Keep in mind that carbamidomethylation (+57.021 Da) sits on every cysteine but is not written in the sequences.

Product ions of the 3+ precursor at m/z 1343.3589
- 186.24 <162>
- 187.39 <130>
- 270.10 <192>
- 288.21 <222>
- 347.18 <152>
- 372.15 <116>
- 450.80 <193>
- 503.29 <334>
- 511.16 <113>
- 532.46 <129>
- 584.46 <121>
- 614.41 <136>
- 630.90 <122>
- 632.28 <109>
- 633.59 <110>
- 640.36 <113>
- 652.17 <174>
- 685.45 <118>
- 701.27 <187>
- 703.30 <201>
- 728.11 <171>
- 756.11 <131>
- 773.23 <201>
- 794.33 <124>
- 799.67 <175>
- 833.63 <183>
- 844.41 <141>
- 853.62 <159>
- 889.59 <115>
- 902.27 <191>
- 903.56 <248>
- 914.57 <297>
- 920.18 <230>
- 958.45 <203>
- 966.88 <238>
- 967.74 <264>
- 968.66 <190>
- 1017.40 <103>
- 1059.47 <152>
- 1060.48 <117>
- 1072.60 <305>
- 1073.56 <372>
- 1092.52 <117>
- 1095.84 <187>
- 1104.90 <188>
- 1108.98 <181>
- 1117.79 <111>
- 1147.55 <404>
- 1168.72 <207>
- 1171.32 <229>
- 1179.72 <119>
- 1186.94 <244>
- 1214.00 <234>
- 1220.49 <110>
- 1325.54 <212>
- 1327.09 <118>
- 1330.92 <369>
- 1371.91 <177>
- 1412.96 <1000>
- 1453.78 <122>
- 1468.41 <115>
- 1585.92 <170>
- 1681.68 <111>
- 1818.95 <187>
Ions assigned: 270.10: y2-H2O, 288.21: y2, 584.46: y11(2+), 632.28: b6-H2O, 703.30: y7, 902.27: b9-H2O, 920.18: b9, 966.88: y18(2+), 1072.60: y20(2+), 1327.09: b26(2+), 1585.92: y15, 1818.95: y17-NH3
Proposed sequence: EGFANMAQAITAPGDVVLVPNPSYPIHAFGFLMAGGVIR (confidence 0.60); or another sequence or form (confidence 0.40)

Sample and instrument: The sample is from Methylorubrum extorquens PA1. Sample details: strain: PA1; material: bacterial cells. Proteins were subjected to digestion with trypsin. Fragmentation: HCD; instrument: Orbitrap Fusion. Low-resolution MS/MS; allow 0.5 m/z on fragment masses.